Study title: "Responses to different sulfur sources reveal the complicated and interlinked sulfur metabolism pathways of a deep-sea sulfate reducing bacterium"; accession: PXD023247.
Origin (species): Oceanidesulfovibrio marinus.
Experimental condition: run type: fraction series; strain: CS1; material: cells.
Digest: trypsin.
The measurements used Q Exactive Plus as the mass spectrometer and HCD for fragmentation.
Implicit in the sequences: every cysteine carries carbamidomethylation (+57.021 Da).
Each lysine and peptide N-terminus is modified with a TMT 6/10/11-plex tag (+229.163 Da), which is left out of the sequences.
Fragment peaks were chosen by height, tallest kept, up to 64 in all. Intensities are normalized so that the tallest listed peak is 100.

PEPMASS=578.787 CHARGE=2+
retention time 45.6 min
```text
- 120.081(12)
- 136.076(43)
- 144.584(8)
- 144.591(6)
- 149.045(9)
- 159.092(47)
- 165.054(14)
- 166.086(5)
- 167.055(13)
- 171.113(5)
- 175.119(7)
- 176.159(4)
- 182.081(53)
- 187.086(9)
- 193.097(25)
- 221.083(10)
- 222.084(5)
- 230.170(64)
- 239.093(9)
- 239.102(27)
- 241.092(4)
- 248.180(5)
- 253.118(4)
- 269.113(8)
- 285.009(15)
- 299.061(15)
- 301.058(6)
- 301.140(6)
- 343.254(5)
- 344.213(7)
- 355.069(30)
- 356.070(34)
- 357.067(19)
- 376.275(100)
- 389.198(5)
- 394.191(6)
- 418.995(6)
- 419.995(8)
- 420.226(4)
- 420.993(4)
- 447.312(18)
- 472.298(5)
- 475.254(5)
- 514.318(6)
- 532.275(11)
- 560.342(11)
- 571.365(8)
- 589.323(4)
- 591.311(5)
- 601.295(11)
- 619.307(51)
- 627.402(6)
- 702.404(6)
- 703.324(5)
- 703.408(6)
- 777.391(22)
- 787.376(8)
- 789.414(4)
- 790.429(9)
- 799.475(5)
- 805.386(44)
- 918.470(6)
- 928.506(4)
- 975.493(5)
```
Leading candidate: NMGSWIGY (confidence 0.99)
Mods: only the fixed ones; Elemental formula: C50[13C]4H78N11[15N]O14S; Calculated monoisotopic mass: 1155.5586 Da; Explained intensity: 44%; Backbone bonds with an ion: 7 of 7; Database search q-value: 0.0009; From protein: Uncharacterized protein (E8L03_06655, A0ABX6NFT3); Observed mass: 1155.559 Da; Cleavage: one end was not made by the enzyme; Stretches of unproven order: none
Identified fragments: 136.076: Y immonium | 159.092: W immonium | 182.081: y(1)+ | 230.170: tag ion | 239.102: y(2)+ | 344.213: b(1)+ | 475.254: b(2)+ | 532.275: b(3)+ | 591.311: a(4)+ | 601.295: b(4)-H2O+ | 619.307: b(4)+ | 777.391: a(5)+ | 787.376: b(5)-H2O+ | 805.386: b(5)+ | 918.470: b(6)+ | 975.493: b(7)+